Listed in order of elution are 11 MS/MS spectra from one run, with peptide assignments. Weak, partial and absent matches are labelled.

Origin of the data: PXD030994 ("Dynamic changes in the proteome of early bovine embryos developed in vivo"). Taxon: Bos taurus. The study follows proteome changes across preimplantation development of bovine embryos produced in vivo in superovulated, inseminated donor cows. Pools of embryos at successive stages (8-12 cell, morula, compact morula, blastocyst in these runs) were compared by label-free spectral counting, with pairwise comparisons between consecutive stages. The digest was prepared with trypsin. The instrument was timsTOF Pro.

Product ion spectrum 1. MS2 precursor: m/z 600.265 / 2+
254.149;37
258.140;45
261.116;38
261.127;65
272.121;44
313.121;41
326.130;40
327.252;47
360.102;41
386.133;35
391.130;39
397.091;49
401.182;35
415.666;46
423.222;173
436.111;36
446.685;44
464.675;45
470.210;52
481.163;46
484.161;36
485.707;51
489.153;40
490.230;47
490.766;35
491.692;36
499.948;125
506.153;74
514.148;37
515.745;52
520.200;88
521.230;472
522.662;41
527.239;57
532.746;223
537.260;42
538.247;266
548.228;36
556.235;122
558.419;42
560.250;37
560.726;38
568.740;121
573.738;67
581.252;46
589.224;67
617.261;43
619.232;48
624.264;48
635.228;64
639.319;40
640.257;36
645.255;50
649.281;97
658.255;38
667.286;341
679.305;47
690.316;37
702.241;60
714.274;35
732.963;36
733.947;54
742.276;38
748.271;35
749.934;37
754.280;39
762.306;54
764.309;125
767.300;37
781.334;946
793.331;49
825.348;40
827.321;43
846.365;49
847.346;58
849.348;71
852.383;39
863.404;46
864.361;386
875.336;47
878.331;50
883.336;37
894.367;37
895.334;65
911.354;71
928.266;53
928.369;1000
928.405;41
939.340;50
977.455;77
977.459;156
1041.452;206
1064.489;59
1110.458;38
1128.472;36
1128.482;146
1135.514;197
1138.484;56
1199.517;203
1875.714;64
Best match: ASLM[+15.9949]NEDFEK
Conf.: 99%
Intensity explained: 50%; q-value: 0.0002; Residues the ladder does not order: F8-K10
Labelled peaks:
254.149 b3-H2O
258.140 y2-H2O
261.127 internal LM[+15.9949]
391.130 internal M[+15.9949]NE
401.182 b4-H2O
423.222 y3
506.153 internal M[+15.9949]NED
521.230 y8 2+
538.247 y4
556.235 y9-NH3 2+
645.255 b6-NH3
649.281 y5-H2O
667.286 y5
764.309 y6-NH3
781.334 y6
928.369 y7
977.455 y8-CH4SO
1041.452 y8
1064.489 y9-CH4SO
1128.482 y9
1199.517 precursor

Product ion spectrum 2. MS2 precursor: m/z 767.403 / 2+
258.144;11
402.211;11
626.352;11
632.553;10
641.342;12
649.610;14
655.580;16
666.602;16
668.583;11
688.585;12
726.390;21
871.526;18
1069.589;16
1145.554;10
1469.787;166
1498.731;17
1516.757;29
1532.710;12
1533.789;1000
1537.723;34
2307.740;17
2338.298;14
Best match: GIEM[+15.9949]SEVRLNLEK
Conf.: 60%
Labelled peaks:
258.144 y2-H2O
871.526 y7
1069.589 y9-H2O
1145.554 b10
1533.789 precursor

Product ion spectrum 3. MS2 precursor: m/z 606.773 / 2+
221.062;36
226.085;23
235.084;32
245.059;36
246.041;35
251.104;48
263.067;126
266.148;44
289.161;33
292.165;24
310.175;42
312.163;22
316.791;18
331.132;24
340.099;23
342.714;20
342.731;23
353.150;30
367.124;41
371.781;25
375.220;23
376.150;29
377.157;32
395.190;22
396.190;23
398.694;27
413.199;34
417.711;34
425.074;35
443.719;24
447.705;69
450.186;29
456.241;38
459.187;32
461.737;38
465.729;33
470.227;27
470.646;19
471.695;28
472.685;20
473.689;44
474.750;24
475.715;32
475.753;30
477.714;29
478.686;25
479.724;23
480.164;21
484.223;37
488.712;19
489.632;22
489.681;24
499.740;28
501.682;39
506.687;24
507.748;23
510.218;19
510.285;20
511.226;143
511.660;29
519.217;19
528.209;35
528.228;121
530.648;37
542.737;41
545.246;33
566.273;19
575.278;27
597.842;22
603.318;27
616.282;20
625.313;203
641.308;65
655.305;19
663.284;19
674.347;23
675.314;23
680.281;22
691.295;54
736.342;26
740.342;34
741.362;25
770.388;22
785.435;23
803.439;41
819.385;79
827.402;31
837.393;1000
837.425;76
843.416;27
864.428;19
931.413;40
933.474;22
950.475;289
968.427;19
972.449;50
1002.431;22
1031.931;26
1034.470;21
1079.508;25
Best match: DM[+15.9949]IPDLSDYK
Conf.: 99%
Intensity explained: 44%; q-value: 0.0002; Residues the ladder does not order: D1-M2, L6-D8, Y9-K10
Labelled peaks:
245.059 b2-H2O
263.067 b2
292.165 y2-H2O
310.175 y2
376.150 b3
413.199 internal PDLS
528.228 internal PDLSD
625.313 y5
740.342 y6
819.385 y7-H2O
837.393 y7
950.475 y8
1002.431 b9-CH4SO
1079.508 y9-H2O

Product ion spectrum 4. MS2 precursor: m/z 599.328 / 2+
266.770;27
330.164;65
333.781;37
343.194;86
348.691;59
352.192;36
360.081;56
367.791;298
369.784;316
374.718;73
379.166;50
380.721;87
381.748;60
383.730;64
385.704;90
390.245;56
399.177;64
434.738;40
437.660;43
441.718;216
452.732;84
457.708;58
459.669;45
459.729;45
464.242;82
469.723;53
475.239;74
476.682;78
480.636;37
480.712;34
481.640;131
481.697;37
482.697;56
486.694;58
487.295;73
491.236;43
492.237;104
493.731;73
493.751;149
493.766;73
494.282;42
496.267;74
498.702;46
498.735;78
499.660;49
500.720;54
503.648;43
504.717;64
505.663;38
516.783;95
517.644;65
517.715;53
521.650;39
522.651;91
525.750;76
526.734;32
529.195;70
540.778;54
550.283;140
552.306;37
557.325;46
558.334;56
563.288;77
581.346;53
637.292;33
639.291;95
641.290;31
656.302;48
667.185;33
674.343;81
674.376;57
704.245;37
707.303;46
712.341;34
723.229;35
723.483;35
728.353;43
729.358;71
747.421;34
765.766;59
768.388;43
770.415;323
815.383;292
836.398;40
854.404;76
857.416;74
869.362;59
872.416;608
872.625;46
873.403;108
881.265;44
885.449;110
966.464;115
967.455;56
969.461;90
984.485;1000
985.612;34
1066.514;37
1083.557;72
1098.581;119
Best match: VLIGSSFYPSK
Conf.: 90%
Intensity explained: 14%; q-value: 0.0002; Residues the ladder does not order: F7-K11
Labelled peaks:
540.778 y10-H2O 2+
557.325 b6
728.353 y6
815.383 y7
854.404 y8-H2O
872.416 y8
1098.581 y10

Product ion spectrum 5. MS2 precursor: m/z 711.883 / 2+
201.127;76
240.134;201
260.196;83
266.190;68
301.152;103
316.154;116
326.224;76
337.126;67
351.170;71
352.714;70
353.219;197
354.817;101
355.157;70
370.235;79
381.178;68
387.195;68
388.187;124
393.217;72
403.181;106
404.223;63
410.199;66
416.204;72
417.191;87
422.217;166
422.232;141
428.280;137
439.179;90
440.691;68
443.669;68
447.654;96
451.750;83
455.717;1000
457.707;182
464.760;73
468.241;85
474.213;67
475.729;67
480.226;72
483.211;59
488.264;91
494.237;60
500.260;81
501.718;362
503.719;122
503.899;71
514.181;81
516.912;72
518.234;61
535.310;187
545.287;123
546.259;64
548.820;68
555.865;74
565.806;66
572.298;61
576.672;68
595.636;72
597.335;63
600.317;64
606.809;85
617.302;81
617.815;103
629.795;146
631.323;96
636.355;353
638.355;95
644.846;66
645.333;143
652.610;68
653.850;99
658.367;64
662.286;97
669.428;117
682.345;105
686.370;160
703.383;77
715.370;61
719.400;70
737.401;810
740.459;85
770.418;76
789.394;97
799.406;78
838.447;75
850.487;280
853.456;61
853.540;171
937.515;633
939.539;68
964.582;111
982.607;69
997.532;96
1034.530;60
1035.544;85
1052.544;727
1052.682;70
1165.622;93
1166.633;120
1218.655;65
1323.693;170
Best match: VASLDSLTTITSSK
Conf.: 99%
Intensity explained: 34%; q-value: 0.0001; Residues the ladder does not order: A2-S3, I10-K14
Labelled peaks:
240.134 b3-H2O
353.219 b4-H2O
403.181 internal SLDS
468.241 b5-H2O
535.310 y5
636.355 y6
686.370 b7
719.400 y7-H2O
737.401 y7
850.487 y8
937.515 y9
1034.530 y10-H2O
1052.544 y10
1165.622 y11
1166.633 y11 iso1
1323.693 y13

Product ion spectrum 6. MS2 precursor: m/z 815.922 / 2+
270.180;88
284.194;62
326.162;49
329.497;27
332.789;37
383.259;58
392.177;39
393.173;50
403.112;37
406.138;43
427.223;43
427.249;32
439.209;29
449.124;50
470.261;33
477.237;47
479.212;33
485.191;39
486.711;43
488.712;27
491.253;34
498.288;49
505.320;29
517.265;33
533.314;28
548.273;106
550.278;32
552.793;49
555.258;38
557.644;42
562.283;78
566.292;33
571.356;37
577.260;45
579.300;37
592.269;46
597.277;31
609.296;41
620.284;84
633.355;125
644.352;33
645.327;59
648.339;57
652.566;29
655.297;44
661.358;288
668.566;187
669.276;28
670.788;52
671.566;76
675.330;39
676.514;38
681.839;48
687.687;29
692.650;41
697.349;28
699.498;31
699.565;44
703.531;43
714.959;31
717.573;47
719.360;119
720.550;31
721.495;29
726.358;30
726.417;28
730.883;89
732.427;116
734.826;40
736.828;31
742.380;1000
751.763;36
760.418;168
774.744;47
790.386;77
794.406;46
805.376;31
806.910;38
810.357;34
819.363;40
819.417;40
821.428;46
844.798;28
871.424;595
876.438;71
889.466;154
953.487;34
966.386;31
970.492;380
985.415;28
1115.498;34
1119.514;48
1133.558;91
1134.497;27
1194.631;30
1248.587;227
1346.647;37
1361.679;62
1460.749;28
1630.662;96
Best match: VAVLDYVEPSPQGTR
Conf.: 99%
Intensity explained: 52%; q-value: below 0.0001; Residues the ladder does not order: V1-A2, S10-R15
Labelled peaks:
270.180 b3
284.194 internal AVL
383.259 b4
392.177 internal LDY
477.237 y9-NH3 2+
498.288 b5
633.355 a6
645.327 y6
661.358 b6
730.883 y13 2+
732.427 a7
742.380 y7
760.418 b7
806.910 precursor-H2O 2+
871.424 y8
889.466 b8
953.487 y9-NH3
970.492 y9
1133.558 y10
1248.587 y11
1361.679 y12
1460.749 y13

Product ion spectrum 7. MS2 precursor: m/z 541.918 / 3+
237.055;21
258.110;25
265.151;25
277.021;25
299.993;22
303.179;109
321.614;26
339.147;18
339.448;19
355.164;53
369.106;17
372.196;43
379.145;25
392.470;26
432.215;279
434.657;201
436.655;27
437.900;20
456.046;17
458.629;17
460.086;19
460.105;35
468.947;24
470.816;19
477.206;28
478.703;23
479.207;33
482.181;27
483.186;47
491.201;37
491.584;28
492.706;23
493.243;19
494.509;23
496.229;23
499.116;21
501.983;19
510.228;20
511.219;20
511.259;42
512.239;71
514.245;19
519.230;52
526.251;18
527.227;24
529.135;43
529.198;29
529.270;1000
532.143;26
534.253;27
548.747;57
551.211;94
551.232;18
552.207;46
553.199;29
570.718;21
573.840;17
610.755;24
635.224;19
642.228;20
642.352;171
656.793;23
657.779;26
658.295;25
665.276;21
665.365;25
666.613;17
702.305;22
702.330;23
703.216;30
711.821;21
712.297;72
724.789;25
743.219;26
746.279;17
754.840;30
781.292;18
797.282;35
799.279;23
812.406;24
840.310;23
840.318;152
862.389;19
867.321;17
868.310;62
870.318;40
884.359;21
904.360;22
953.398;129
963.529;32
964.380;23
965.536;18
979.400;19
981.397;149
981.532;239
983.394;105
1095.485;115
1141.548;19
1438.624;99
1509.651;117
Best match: VEFTFPDC[+57.0215]VPEGAR
Conf.: 60%
Labelled peaks:
258.110 internal EGA
303.179 y3
355.164 internal PEGA
432.215 y4
493.243 internal FTFP
511.259 y5-H2O
512.239 y5-NH3
529.270 y5
1095.485 b9

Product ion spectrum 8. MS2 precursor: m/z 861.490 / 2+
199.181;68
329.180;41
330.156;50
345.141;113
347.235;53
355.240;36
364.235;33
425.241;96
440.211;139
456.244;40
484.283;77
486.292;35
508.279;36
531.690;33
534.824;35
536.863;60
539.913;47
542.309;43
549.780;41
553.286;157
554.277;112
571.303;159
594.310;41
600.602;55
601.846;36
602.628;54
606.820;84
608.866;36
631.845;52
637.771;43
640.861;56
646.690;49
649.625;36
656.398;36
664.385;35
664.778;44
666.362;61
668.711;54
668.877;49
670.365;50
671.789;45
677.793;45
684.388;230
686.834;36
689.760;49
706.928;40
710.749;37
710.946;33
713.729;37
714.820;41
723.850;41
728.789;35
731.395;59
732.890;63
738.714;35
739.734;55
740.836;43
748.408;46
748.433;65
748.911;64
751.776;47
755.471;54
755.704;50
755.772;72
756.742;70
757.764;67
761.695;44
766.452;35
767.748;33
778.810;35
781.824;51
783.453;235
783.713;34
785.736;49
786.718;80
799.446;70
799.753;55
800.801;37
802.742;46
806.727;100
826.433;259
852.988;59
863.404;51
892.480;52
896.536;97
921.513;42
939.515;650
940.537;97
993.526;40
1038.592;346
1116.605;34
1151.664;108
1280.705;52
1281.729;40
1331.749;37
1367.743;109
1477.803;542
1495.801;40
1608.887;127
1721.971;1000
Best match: LIQSELVLNDLHLSK
Conf.: 99%
Intensity explained: 59%; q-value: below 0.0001; Residues the ladder does not order: N9-L11, L13-K15
Labelled peaks:
199.181 a2
329.180 internal IQS
347.235 y3
355.240 b3
364.235 internal LHL
425.241 b4-NH3
456.244 internal LNDL
484.283 y4
553.286 b5-H2O
554.277 b5-NH3
571.303 b5
631.845 y11-H2O 2+
640.861 y11 2+
684.388 b6
748.408 y13 2+
748.911 y13 2+ iso1
783.453 b7
826.433 y7
852.988 precursor-NH3 2+
896.536 b8
921.513 y8-H2O
939.515 y8
1038.592 y9
1151.664 y10
1280.705 y11
1367.743 y12
1477.803 y13-H2O
1495.801 y13
1608.887 y14
1721.971 precursor

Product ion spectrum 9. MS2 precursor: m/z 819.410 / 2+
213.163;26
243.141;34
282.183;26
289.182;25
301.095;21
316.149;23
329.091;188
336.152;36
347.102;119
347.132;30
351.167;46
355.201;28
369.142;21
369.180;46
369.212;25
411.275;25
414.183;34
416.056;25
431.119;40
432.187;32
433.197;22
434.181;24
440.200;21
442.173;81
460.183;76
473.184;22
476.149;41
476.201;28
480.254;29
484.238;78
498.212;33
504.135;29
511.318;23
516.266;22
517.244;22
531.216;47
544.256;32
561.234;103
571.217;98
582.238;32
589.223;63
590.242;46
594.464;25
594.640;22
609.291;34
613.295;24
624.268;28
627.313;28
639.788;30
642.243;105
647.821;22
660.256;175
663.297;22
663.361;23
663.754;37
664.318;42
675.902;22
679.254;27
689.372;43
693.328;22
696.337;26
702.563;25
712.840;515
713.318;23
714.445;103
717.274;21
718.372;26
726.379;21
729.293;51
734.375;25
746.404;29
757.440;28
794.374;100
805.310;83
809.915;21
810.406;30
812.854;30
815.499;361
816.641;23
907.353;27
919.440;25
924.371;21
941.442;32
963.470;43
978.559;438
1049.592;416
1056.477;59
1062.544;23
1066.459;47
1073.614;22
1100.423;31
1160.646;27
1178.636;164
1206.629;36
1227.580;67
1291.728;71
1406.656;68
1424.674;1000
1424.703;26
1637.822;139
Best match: EGC[+57.0215]LEAYTGIVQGLK
Conf.: 99%
Intensity explained: 43%; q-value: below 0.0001; Residues the ladder does not order: E1-G2, G9-K15
Labelled peaks:
329.091 b3-H2O
336.152 internal AYT
347.102 b3
432.187 a4
442.173 b4-H2O
460.183 b4
561.234 a5
571.217 b5-H2O
589.223 b5
642.243 b6-H2O
660.256 b6
714.445 y7
726.379 y13 2+
805.310 b7-H2O
810.406 precursor-H2O 2+
815.499 y8
924.371 b8
978.559 y9
1049.592 y10
1178.636 y11
1291.728 y12
1637.822 precursor
Another precursor seems to contribute: LVPTGLDFGQEGFTR (2+, m/z 818.91): y4 480.254, y7 794.374, y8 941.442, y13 1424.674

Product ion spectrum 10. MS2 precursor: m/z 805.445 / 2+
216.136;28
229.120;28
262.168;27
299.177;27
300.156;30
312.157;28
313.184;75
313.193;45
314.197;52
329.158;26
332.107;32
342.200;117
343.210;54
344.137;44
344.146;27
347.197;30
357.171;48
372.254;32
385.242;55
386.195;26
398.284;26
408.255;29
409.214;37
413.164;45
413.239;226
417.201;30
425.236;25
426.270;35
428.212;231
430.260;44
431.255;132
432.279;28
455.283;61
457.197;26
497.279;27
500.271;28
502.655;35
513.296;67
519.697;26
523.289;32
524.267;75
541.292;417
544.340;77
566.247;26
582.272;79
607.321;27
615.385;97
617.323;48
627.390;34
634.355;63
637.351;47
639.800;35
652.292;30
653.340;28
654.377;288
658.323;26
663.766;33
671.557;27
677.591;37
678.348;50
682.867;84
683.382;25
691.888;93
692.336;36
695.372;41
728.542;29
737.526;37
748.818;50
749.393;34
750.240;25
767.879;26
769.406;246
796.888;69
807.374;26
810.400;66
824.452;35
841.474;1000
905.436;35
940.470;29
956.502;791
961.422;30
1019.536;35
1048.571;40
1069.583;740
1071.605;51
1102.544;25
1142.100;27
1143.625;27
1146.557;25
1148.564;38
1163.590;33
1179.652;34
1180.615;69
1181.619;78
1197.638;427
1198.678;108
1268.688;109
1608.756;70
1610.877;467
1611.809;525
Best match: IDIAQLDPEALGNIK
Conf.: 99%
Intensity explained: 60%; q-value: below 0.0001; Residues the ladder does not order: I1-D2, P8-E9, G12-K15
Labelled peaks:
229.120 b2
300.156 internal DIA
313.184 internal IAQ
342.200 b3
385.242 a4
413.164 internal DPEA
413.239 b4
426.270 internal IAQL
428.212 internal DIAQ
431.255 y4
523.289 b5-H2O
524.267 b5-NH3
541.292 b5
544.340 y5
615.385 y6
637.351 b6-NH3
654.377 b6
682.867 y13-NH3 2+
769.406 b7
824.452 y8-NH3
841.474 y8
956.502 y9
1069.583 y10
1179.652 y11-H2O
1180.615 y11-NH3
1181.619 y11-NH3 iso1
1197.638 y11
1268.688 y12

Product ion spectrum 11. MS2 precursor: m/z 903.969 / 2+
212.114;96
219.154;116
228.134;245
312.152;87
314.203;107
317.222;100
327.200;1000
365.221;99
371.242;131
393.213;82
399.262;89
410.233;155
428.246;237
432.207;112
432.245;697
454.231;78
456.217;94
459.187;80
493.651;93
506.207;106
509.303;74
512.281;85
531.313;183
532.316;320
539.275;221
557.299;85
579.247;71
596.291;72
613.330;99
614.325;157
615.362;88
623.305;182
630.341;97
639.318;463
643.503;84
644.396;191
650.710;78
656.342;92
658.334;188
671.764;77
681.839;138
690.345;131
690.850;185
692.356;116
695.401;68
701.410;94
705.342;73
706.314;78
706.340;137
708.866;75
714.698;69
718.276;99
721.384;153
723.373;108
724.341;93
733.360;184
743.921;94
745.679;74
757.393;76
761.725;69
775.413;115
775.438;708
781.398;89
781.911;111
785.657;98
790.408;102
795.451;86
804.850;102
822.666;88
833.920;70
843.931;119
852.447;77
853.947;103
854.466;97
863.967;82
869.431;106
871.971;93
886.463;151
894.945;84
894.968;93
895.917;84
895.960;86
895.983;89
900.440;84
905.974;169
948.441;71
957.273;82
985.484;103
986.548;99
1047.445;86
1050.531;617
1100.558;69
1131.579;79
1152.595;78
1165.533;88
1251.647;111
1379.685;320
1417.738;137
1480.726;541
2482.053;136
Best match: NLVTETVM[+15.9949]QMLVDVAK
Conf.: 99%
Intensity explained: 46%; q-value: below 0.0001; Residues the ladder does not order: N1-L2, M8-Q9, V14-K16
Labelled peaks:
228.134 b2
317.222 y3
327.200 b3
410.233 b4-H2O
428.246 b4
432.245 y4
506.207 internal VM[+15.9949]QM
531.313 y5
539.275 b5-H2O
557.299 b5
630.341 a6
644.396 y6
658.334 b6
681.839 y12-NH3 2+
690.345 y12 2+
690.850 y12 2+ iso1
775.438 y7
781.398 y14-H2O 2+
790.408 y14 2+
871.971 precursor-CH4SO 2+
886.463 y8-NH3
894.968 precursor-H2O 2+
1050.531 y9
1131.579 y10-H2O
1379.685 y12
1480.726 y13